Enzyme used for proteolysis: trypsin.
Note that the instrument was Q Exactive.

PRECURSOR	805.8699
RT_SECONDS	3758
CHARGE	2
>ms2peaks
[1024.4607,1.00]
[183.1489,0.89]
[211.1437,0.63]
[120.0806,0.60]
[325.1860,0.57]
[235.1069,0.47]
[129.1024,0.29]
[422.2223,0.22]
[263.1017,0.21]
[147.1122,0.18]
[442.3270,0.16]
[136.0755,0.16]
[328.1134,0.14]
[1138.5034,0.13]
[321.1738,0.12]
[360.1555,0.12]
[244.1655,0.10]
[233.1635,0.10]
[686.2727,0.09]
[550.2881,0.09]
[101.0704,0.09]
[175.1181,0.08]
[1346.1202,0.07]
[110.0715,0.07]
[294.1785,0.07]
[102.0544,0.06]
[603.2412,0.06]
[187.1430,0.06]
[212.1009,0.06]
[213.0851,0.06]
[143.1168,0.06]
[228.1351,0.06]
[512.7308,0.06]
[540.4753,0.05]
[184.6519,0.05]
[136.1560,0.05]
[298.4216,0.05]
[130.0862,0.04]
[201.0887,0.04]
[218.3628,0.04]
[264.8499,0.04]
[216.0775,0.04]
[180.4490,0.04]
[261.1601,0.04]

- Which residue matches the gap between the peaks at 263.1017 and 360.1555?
  Observed difference: 97.0538. Matching residue: proline (P). Residue mass: 97.0528.

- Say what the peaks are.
  y1	147.1122
y3	321.1738
y4	422.2223
y5	550.2881
y9	1024.4607
y9++	512.7308
y10	1138.5034
b2	263.1017
b3	360.1555
y1-H2O	129.1024
y1-NH3	130.0862
a2	235.1069
internal-PL-CO	183.1489
internal-PL	211.1437
internal-NP	212.1009
internal-PD	213.0851
internal-LN	228.1351
internal-PLN	325.1860
internal-PDD	328.1134
internal-PDDFQ	603.2412
imm Q	101.0704
imm F	120.0806

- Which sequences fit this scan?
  {"DFPLNPDDFQTSSK": "99%"}

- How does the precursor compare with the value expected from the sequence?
  That is an error of -0.5 ppm, since the calculated m/z is 805.8703.

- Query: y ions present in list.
  y1, y3, y4, y5, y9 and y10.

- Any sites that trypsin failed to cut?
  Zero.